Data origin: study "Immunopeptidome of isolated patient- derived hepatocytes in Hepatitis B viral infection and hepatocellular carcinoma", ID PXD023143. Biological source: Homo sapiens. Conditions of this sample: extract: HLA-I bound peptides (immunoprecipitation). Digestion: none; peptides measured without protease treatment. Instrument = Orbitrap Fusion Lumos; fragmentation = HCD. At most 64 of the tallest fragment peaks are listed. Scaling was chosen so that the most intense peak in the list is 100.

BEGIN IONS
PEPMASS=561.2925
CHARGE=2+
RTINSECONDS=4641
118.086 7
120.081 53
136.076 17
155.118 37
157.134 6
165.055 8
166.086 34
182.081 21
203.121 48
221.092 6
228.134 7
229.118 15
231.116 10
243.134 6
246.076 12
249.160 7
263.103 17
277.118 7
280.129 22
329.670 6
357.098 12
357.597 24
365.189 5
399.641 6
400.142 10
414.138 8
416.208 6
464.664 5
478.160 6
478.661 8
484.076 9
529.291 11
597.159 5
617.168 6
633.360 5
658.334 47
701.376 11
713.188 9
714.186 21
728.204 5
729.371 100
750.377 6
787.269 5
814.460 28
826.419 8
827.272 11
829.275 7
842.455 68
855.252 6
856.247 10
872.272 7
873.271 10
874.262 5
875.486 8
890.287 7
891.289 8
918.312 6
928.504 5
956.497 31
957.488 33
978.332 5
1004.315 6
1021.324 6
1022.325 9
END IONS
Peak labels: y1 at 166.09 | y2 at 280.13 | b3 at 416.21 | b4 at 529.29 | b5 at 658.33 | b5^2 at 329.67 | b6 at 729.37 | b6^2 at 365.19 | b7 at 842.46 | b8 at 956.50 | y2-NH3 at 263.10 | a6 at 701.38 | a7 at 814.46 | a8 at 928.50 | internal LN at 228.13 | internal LE at 243.13 | Imm-F at 120.08
Top hit: RQMLEALNF
Reliability: 0.99
Other candidates: none close
PTMs: none
Chemical formula: C49H80N14O14S
Theoretical neutral mass: 1120.5699 Da
Precursor mass error: +0.5 ppm
Protein: Serine/threonine-protein kinase 10 (STK10, O94804)
Protein positions: 139-147
Species: Homo sapiens
Measured neutral mass: 1120.570 Da
Residues whose order the peaks leave open: R1-M3